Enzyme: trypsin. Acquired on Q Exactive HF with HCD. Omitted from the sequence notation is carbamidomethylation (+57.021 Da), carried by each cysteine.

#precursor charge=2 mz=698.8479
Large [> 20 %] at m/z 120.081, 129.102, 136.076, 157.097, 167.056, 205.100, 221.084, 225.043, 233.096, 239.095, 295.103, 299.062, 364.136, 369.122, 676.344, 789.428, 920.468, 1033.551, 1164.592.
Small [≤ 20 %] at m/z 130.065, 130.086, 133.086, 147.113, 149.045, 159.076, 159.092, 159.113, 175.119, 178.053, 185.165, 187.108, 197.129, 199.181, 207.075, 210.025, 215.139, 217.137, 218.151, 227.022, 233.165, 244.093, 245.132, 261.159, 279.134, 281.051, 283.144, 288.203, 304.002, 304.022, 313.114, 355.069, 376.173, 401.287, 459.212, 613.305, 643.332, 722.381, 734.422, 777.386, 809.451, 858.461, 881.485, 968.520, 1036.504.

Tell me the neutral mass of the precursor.
1395.681 Da, i.e. (m/z − 1.00728) × 2.

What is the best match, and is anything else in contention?
#1 TMMLMLCDLLR, probability 0.99

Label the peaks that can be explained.
175.119 [y1], 205.100 [a2], 233.096 [b2], 288.203 [y2], 364.136 [b3], 376.173 [int(MML)], 401.287 [y3], 459.212 [b4-H2O], 676.344 [y5], 789.428 [y6], 920.468 [y7], 1033.551 [y8], 1164.592 [y9]